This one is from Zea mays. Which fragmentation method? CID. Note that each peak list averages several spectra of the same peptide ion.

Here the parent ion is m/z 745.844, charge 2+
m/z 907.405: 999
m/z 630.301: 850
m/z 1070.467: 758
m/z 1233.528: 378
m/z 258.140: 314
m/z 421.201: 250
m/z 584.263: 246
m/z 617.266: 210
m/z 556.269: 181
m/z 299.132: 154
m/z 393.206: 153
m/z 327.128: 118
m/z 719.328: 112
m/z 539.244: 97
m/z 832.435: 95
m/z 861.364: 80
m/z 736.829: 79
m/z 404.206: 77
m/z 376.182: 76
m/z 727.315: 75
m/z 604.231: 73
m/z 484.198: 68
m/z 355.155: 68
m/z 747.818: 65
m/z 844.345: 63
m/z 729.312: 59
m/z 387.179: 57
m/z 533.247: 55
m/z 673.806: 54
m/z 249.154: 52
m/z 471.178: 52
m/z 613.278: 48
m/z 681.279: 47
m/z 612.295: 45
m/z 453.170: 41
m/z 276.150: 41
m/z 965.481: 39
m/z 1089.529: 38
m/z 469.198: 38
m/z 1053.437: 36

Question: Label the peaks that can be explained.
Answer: {"y2+ +EK": 276.150, "y3+ +Q": 404.206, "y4+ +E": 533.247, "y5+ +P": 630.301, "y7+ +YN": 907.405, "y8+ +Y": 1070.467, "y9+ +Y": 1233.528, "y9++": 617.266, "y10++ +I": 673.806, "b3+ +SGI": 258.140, "b4+ +Y": 421.201, "b5+ +Y": 584.263, "b7+ +YN": 861.364, "y3-NH3+": 387.179, "y5-H2O+": 612.295, "y5-NH3+": 613.278, "y6-NH3+": 727.315, "y8-NH3+": 1053.437, "b6-H2O+": 729.312, "b7-NH3+": 844.345, "a4+": 393.206, "a5+": 556.269, "prec-H2O++": 736.829, "int(YY-CO)": 299.132, "int(YY)": 327.128, "int(PEQ)": 355.155, "int(NPEQ)": 469.198, "int(PEQE)": 484.198, "int(YYYN)": 604.231}

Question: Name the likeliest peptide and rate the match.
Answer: SGIYYYNPEQEK
Reliability: secure

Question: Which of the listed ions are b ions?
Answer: b3, b4, b5 and b7.